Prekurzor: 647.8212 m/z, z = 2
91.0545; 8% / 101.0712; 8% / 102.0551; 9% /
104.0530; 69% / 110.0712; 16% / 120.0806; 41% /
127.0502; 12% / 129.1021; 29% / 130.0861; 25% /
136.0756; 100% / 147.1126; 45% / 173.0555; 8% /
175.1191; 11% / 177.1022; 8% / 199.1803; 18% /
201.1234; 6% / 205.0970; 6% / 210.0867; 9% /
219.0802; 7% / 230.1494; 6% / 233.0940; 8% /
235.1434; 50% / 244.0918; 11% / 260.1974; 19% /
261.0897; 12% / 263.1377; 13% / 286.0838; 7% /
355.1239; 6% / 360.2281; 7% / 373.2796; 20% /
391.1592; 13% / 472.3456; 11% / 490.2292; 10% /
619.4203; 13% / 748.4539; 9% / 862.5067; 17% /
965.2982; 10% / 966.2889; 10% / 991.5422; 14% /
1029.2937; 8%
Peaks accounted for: 102.0551 -> imm(E); 104.0530 -> imm(M); 120.0806 -> imm(F); 129.1021 -> y1-H2O; 130.0861 -> y1-NH3; 147.1126 -> y1; 173.0555 -> b2; 233.0940 -> ME-CO internal; 244.0918 -> EN internal; 260.1974 -> y2; 261.0897 -> ME internal; 286.0838 -> b3-H2O; 360.2281 -> FVL internal; 373.2796 -> y3; 391.1592 -> NEF internal; 472.3456 -> y4; 490.2292 -> NEFV internal; 619.4203 -> y5; 748.4539 -> y6; 862.5067 -> y7; 991.5422 -> y8
ID: GDMENEFVLIK
P(correct): 0.99
Could also be: none
PTMs: none; Molecular formula: C57H91N13O19S; Mass error: +0.3 ppm; Explained intensity: 56%; Backbone bonds with an ion: 9 of 10; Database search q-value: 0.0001

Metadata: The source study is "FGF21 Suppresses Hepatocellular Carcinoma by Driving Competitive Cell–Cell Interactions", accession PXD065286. The sample under study is from Canis lupus familiaris. For digestion, trypsin was used. The peptides were measured on Q Exactive.